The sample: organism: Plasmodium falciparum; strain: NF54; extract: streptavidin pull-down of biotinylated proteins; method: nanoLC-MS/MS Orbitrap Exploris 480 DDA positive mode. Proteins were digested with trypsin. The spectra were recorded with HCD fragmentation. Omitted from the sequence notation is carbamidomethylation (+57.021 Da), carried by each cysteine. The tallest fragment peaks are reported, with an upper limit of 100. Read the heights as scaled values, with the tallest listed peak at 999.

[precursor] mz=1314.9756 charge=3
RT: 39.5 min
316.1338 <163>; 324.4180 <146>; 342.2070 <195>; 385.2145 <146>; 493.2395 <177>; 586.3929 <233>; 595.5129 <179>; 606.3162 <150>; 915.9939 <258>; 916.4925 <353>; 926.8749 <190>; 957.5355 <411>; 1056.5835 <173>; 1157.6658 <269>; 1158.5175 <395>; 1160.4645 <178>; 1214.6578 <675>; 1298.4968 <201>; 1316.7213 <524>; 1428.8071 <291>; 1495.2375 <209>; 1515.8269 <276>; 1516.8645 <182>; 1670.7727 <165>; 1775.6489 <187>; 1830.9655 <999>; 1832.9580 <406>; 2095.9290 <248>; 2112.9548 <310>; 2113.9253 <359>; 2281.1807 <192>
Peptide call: ILDTYFSDPNEMNKDESIPSMSITGTVQQDGLGLVK, strong, 90%
Theoretical neutral mass: 3941.8915 Da | Precursor mass error: +3.4 ppm | Matched intensity: 57%
Explained peaks: y6 586.3929; y9 957.5355; y11 1157.6658; y12 1214.6578; y14 1428.8071; y15 1515.8269; y18 1830.9655; y18++ 915.9939; b3 342.2070; b5 606.3162; b18 2112.9548; b18-NH3 2095.9290; b30-NH3++ 1670.7727; internal PSM 316.1338; y18++ isotope 916.4925